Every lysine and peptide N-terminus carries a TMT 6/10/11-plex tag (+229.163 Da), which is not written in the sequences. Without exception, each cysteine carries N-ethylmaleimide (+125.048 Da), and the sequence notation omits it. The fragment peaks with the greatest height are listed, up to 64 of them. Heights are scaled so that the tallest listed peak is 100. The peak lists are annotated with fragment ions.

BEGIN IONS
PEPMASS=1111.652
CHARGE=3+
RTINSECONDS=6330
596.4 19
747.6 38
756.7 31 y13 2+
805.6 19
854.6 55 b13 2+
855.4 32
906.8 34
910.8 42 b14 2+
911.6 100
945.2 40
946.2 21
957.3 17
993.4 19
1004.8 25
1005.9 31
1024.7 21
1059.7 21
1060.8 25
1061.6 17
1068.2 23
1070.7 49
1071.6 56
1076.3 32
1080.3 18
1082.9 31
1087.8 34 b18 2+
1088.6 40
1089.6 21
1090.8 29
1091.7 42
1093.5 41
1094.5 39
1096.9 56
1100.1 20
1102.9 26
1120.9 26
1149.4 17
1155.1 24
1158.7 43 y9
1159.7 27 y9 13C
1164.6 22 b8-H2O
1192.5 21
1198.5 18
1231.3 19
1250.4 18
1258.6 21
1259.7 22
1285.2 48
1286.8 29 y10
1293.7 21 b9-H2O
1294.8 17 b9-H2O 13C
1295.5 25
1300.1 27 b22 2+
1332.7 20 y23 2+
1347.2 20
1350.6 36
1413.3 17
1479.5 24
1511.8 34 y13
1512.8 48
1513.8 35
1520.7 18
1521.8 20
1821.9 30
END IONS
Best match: VLVQVREEEPEAVLPGAQPTLISAISK isolated at M+1 [0.45]
Observed mass: 3331.934 Da (M+1 peak)

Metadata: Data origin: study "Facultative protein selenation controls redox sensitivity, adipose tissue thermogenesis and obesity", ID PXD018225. The sample is from Mus musculus. Proteins were digested with trypsin. The mass spectrometer used was LTQ Orbitrap Velos, with CID as the fragmentation method. Fragment tolerance: 0.5 m/z.